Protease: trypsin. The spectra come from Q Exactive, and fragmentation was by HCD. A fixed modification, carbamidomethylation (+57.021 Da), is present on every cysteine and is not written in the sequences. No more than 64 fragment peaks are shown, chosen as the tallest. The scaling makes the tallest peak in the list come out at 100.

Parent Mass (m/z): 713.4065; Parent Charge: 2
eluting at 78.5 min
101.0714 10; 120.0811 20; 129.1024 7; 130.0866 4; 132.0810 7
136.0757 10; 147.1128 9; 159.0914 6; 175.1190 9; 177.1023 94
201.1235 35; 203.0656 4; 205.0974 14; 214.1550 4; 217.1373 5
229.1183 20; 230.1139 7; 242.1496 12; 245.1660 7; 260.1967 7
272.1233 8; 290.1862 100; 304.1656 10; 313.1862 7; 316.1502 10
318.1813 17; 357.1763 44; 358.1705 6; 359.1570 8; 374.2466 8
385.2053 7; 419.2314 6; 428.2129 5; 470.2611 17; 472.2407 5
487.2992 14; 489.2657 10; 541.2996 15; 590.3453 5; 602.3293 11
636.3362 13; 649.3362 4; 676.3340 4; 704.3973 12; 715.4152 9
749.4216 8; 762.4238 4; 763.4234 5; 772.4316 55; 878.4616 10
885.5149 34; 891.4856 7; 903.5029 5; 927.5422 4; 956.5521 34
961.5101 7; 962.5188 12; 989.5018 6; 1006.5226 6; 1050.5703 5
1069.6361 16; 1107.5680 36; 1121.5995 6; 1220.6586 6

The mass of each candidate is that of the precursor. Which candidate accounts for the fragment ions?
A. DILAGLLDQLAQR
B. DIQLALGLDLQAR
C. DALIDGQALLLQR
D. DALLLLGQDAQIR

Candidate B.

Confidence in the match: firm, 99%
Fragment annotation: 101.0714 is immonium Q | 175.1190 is y1 | 201.1235 is a2 | 229.1183 is b2 | 242.1496 is int(ALG) | 313.1862 is int(QLA) | 357.1763 is b3 | 428.2129 is int(DLQA) | 470.2611 is b4 | 487.2992 is y4 | 541.2996 is b5 | 590.3453 is y11-18^2 | 602.3293 is y5 | 704.3973 is precursor-18^2 | 715.4152 is y6 | 772.4316 is y7 | 885.5149 is y8 | 956.5521 is y9 | 1069.6361 is y10